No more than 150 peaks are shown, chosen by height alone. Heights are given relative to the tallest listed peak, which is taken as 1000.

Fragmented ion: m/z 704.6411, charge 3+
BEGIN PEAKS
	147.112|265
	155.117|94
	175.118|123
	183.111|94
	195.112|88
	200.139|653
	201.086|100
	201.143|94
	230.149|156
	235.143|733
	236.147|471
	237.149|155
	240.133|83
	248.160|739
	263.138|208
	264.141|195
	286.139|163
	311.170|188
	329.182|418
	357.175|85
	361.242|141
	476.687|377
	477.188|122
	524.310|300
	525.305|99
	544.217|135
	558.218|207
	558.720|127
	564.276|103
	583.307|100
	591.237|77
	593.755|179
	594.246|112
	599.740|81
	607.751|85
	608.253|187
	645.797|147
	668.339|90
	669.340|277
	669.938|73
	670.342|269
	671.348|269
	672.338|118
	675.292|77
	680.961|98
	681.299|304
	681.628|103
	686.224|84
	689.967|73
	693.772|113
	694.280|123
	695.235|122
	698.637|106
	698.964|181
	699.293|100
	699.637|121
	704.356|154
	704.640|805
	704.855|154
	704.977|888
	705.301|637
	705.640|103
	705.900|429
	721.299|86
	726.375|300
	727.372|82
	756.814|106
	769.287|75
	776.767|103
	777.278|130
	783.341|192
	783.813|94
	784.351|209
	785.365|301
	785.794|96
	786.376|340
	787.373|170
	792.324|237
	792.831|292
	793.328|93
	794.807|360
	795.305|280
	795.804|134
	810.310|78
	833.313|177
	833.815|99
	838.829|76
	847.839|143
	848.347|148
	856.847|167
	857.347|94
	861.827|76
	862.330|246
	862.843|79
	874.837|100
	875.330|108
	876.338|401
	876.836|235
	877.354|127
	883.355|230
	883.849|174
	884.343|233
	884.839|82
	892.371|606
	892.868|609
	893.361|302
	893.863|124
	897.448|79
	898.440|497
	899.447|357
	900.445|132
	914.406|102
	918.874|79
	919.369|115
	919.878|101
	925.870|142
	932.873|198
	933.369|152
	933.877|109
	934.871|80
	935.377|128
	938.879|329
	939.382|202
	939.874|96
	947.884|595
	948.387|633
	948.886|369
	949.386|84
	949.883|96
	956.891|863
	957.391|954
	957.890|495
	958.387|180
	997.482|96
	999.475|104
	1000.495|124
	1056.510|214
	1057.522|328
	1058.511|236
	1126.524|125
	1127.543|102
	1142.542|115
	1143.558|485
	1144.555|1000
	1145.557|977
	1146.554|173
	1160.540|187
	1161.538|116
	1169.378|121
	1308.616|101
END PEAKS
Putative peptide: AKEAEAAGADYVGDSDYITK plus a calcium ion in place of two protons (+37.947 Da), site not determined (fairly confident)
Protein: Large ribosomal subunit protein uL1 (rplA, A0ABM5M3P5) | Protein's organism: Bacillus atrophaeus | Precursor neutral mass: 2110.901 Da
Ion assignments:
* 147.112 = y1
* 248.160 = y2
* 361.242 = y3
* 524.310 = y4
* 726.375 = y6
* 997.482 = y9
* 1160.540 = y10
* 721.299 = y13^2+
* 756.814 = y14^2+
* 792.324 = y15^2+
* 856.847 = y16^2+
* 892.371 = y17^2+
* 956.891 = y18^2+
* 680.961 = y19^3+
* 200.139 = b2
* 329.182 = b3
* 476.687 = b10^2+
* 558.218 = b11^2+
* 607.751 = b12^2+
* 693.772 = b14^2+
* 794.807 = b16^2+
* 876.338 = b17^2+
* 932.873 = b18^2+
* 230.149 = y2-H2O
* 1142.542 = y10-H2O
* 783.813 = y15-NH3^2+
* 847.839 = y16-H2O^2+
* 883.355 = y17-H2O^2+
* 947.884 = y18-H2O^2+
* 183.111 = b2-NH3
* 311.170 = b3-H2O
* 785.794 = b16-H2O^2+
* 698.637 = precursor-H2O^3+
* 698.964 = precursor-NH3^3+
* 704.640 = precursor^3+
* 201.086 = int EA
* 235.143 = int YV-CO
* 263.138 = int YV
* 201.143 = b2 isotope
* 477.188 = b10^2+ isotope
* 558.720 = b11^2+ isotope
* 694.280 = b14^2+ isotope
* 699.293 = precursor-NH3^3+ isotope
* 704.977 = precursor^3+ isotope
* 727.372 = y6 isotope
* 792.831 = y15^2+ isotope
* 793.328 = y15^2+ 2nd isotope
* 795.305 = b16^2+ isotope
* 795.804 = b16^2+ 2nd isotope
* 848.347 = y16-H2O^2+ isotope
* 857.347 = y16^2+ isotope
* 876.836 = b17^2+ isotope
* 883.849 = y17-H2O^2+ isotope
* 884.343 = y17-H2O^2+ 2nd isotope
* 884.839 = y17-H2O^2+ 3rd isotope
* 892.868 = y17^2+ isotope
* 933.369 = b18^2+ isotope
* 933.877 = b18^2+ 2nd isotope
* 948.387 = y18-H2O^2+ isotope
* 948.886 = y18-H2O^2+ 2nd isotope
* 949.386 = y18-H2O^2+ 3rd isotope
* 957.391 = y18^2+ isotope
* 957.890 = y18^2+ 2nd isotope
* 958.387 = y18^2+ 3rd isotope
* 1161.538 = y10 isotope

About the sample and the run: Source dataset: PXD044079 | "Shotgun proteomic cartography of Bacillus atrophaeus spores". Organism of origin: Bacillus atrophaeus ATCC 9372. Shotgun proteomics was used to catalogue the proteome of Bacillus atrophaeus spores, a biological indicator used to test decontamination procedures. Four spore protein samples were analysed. Sample details: strain: ATCC 9372; material: spores; extract: SDS-PAGE single band, trypsin digest. The sample was digested using trypsin. Acquired on Q Exactive HF.